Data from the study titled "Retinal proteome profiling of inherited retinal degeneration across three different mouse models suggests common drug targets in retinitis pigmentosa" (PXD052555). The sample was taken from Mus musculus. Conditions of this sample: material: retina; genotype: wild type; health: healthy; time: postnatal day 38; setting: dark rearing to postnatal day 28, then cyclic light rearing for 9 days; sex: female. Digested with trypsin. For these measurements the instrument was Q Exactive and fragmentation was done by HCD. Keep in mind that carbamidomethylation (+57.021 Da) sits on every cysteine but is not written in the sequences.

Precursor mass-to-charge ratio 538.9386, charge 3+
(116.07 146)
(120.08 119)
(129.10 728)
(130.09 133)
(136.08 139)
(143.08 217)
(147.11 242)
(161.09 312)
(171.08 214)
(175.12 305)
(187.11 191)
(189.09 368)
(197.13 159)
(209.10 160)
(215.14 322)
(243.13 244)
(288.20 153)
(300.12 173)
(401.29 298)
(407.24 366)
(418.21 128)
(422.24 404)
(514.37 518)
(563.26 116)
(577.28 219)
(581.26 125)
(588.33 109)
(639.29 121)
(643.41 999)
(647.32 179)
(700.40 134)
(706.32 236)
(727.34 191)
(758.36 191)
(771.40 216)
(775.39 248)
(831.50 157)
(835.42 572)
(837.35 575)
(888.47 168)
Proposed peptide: AHTSTTQLQEELEK (probable)
PTMs: none
Formula: C67H111N19O27
Calculated monoisotopic mass: 1613.7897 Da
Precursor mass error: +2.7 ppm
Matched intensity: 22%
Protein's organism: Mus musculus
Assignments: 147.11 y1, 647.32 y5, 775.39 y6, 888.47 y7, 209.10 b2, 727.34 b7, 129.10 y1-H2O, 130.09 y1-NH3, 758.36 y6-NH3, 581.26 b6-H2O